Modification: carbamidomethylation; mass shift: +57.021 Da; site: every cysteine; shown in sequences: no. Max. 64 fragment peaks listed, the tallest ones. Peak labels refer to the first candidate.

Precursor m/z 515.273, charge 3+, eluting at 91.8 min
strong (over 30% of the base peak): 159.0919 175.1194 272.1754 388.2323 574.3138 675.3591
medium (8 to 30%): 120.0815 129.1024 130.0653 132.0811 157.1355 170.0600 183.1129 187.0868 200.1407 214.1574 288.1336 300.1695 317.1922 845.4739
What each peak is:
y1: 175.12
y3: 317.19
y4: 388.23
y5: 574.31
y6: 675.36
y8: 845.47
b2: 300.17
a2: 272.18
int. TW: 288.13
imm(W): 159.09
Rank 1: WILDNGGLTWAAAR (confidence 99%)
Modifications: none
Formula: C71H106N20O19
Calculated mass: 1542.7943 Da
Bond coverage: 7 of 13
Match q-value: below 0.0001
Precursor neutral mass: 1542.797 Da

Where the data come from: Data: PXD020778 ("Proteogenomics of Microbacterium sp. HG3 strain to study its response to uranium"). organism=Microbacterium sp. Sample conditions: strain: HG3. Digestion: trypsin. Instrument for these spectra: Q Exactive HF.